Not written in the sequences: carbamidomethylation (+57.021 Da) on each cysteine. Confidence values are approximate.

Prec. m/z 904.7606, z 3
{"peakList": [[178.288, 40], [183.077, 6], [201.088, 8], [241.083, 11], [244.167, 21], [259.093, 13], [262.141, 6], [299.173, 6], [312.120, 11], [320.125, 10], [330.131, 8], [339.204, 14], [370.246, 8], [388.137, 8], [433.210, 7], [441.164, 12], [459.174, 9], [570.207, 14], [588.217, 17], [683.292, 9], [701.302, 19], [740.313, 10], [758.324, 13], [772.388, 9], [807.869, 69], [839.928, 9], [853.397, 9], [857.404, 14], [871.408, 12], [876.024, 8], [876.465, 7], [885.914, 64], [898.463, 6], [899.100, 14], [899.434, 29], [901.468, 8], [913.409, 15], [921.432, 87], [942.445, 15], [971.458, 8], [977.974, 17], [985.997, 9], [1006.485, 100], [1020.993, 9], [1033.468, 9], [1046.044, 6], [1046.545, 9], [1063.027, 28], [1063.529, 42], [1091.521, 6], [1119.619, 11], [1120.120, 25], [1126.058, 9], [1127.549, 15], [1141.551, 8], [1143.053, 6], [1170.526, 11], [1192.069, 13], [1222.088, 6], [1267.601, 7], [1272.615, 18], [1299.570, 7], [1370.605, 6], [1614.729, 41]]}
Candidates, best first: {"EAEEELGIAGVPFAEHGQFYFEDK": "99%"}
Mods: none
Chemical formula: C124H174N28O41
Calculated monoisotopic mass: 2711.2391 Da
Error: +7.7 ppm
Matched intensity: 68%
Cleavages seen: 16 of 23
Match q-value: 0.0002
Protein: Uncharacterized Nudix hydrolase YfcD (yfcD, P65558)
Taxon: Escherichia coli
Residues whose order the peaks leave open: E1-A2, P12-F13, G17-F19, Y20-E22, D23-K24
Matched peaks:
183.077	b2-H2O
201.088	b2
241.083	EE-H2O internal
259.093	EE internal
262.141	y2
299.173	GIAG internal
312.120	b3-H2O
330.131	b3
388.137	EEE internal
441.164	b4-H2O
459.174	b4
570.207	b5-H2O
588.217	b5
683.292	b6-H2O
701.302	b6
740.313	b7-H2O
758.324	b7
807.869	y13++
853.397	b8-H2O
857.404	y14++
871.408	b8
885.914	y15++
921.432	y16++
942.445	b9
977.974	y17++
1006.485	b19++
1033.468	y8
1063.027	y19++
1063.529	y19++ 13C
1127.549	y20++
1170.526	y9
1192.069	y21++
1299.570	y10
1370.605	y11
1614.729	y13

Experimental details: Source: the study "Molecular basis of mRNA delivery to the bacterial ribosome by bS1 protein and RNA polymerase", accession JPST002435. The analysed material came from Escherichia coli. Digestion: trypsin. Peptides were fragmented with HCD and the spectra were recorded on Orbitrap Fusion Lumos.